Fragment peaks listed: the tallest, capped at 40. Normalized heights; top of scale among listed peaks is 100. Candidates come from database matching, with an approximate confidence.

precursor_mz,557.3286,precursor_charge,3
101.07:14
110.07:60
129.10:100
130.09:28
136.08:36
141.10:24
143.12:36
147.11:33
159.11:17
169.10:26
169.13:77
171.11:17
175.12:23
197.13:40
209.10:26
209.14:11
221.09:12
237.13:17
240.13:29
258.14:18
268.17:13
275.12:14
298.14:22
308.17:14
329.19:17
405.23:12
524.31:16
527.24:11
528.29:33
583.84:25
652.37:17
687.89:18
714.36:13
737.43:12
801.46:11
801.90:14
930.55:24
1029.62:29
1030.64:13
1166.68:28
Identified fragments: 101.07: imm(Q); 110.07: imm(H); 129.10: y1-H2O; 130.09: y1-NH3; 143.12: internal VA-CO; 147.11: y1; 169.13: a2; 171.11: internal VA; 197.13: b2; 209.10: internal AH; 209.14: internal HV-CO; 237.13: internal HV; 240.13: y4++; 258.14: y2-NH3; 268.17: internal PVA; 275.12: internal HH; 308.17: internal VAH; 405.23: internal PVAH; 524.31: y14+++; 583.84: y10++; 652.37: y11++; 687.89: y12++; 737.43: y13++; 930.55: y8; 1029.62: y9; 1166.68: y10
Candidates:
- VPVAHHVVRPVFGQK, very high, 99%
Molecular formula: C78H124N24O17
Precursor error: +3.8 ppm
Intensity explained: 73%
Cleavages seen: 9 of 14
Protein match: Large ribosomal subunit protein mL46 (mrpl17, Q7S1Z3)
Organism: Neurospora crassa
Precursor neutral mass: 1668.964 Da

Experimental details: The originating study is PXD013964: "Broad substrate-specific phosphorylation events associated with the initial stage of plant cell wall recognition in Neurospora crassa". Sampled organism(s): Neurospora crassa. Recorded for this sample: strain: FGSC 2489; genotype: wild type; medium: Vogel's salts, pre-grown on 2% sucrose; treatment: D-galacturonic acid + L-rhamnose; dose: 1 mM each; time: 2 minute. Enzymatic digestion was performed using trypsin. The instrument in this experiment was Q Exactive.